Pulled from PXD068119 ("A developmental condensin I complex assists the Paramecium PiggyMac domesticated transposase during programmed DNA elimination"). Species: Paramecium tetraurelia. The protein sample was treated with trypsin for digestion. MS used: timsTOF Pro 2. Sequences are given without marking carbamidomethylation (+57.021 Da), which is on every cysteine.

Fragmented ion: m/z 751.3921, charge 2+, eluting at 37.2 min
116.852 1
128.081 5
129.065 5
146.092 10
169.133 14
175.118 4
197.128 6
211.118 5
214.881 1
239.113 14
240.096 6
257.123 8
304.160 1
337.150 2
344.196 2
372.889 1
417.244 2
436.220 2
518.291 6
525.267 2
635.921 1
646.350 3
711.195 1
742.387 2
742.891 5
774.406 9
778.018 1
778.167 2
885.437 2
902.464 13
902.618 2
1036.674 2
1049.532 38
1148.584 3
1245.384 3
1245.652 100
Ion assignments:
* 175.118 = y1 +R
* 304.160 = y2 +E
* 417.244 = y3 +L
* 518.291 = y4 +T
* 646.350 = y5 +Q
* 774.406 = y6 +Q
* 902.464 = y7 +Q
* 1049.532 = y8 +F
* 525.267 = y8^2
* 1245.652 = y10 +PV
* 257.123 = b2 +QQ
* 885.437 = y7-NH3
* 239.113 = b2-H2O
* 240.096 = b2-NH3
* 337.150 = b3-NH3
* 436.220 = b4-NH3
* 742.387 = parent-H2O^2
* 169.133 = int. PV-CO
* 197.128 = int. PV
* 344.196 = int. PVF
Candidate peptides:
  QQPVFQQQTLER: almost certain
Mods: none
Error: +0.8 ppm
Bonds covered: 9 of 11
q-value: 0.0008
Source protein: PiggyBac transposable element-derived protein domain-containing protein (GSPATT00012475001, A0D1N4)
Protein positions: 381-392
Organism: Paramecium tetraurelia
Neutral mass: 1500.770 Da
Order not shown by the fragments: P3-V4